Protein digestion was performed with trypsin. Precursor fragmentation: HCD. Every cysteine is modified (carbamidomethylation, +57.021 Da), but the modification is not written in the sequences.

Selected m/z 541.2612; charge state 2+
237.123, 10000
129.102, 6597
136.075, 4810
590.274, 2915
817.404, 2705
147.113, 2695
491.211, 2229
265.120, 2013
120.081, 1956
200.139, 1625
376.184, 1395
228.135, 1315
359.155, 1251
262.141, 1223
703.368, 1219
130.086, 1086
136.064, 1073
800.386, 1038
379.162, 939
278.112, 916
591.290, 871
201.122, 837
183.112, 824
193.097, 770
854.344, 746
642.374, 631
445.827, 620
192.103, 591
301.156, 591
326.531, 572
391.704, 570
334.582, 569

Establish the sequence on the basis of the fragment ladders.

From precursor m/z 541.2612 and charge 2+, the neutral mass comes to 1080.508 Da.

We read the y series from the C-terminus, starting from water plus a proton (19.018):
y1 147.113: +128.095 = K
y2 262.141: +115.028 = D
y3 376.184: +114.043 = N
y4 491.211: +115.027 = D
y5 590.274: +99.063 = V
y6 703.368: +113.094 = L/I
y7 817.404: +114.036 = N
The last y ion falls 264.11 short of MH+, which corresponds to a gap consistent with T + Y

Here is the b series, read from the N-terminus and starting from a proton (1.007):
b2 265.120: +264.113 = a gap consistent with T + Y
b3 379.162: +114.042 = N

Sequence with mass gaps: [gap 264.113]NLVDNDK. L = Leu or Ile.

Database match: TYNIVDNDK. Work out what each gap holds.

Gap 264.113 -> TY (264.111)
Total: 1080.509 Da calculated, 1080.508 Da from the precursor.

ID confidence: 99%
Fragment assignments: y1-H2O (129.102) | y1-NH3 (130.086) | immonium Y (136.075) | y1 (147.113) | NI-CO internal (200.139) | NI internal (228.135) | a2 (237.123) | y2 (262.141) | b2 (265.120) | YN internal (278.112) | y3-NH3 (359.155) | y3 (376.184) | b3 (379.162) | y4 (491.211) | y5 (590.274) | y6 (703.368) | y7-NH3 (800.386) | y7 (817.404)